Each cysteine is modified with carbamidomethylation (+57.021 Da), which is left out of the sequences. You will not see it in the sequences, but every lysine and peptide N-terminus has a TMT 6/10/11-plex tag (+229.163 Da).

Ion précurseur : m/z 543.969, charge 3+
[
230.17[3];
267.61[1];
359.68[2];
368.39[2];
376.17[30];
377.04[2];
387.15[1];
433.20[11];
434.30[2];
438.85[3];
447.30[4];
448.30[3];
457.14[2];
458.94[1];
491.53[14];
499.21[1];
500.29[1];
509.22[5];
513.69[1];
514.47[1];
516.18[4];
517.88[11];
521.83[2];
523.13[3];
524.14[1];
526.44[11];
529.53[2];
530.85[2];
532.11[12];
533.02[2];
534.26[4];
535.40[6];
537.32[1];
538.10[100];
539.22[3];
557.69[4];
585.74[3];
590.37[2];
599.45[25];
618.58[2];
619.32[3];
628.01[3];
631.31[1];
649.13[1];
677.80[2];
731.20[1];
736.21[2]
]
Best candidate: LGVMTYSDTGK [secure, 99%]
Modifications: only the fixed ones; Calculated mass: 1628.8849 Da; Share of listed intensity explained: 63%; Cleavages seen: 4 of 10; From protein: ATP-dependent zinc metalloprotease YME1L1 (Yme1l1, O88967); Location: 640-650; Organism: Mus musculus
Assigned peaks:
538.10: prec-H2O+++
376.17: y1+
599.45: b9++
491.53: b7++
433.20: y2+
516.18: y3-H2O+
534.26: y3+
434.30: y2+ isotope
377.04: y1+ isotope

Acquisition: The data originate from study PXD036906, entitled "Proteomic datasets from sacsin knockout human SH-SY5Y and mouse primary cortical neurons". The sample comes from Mus musculus. The protein sample was treated with trypsin for digestion. Which fragmentation method? CID. MS2 resolution: low (0.5 m/z tolerance).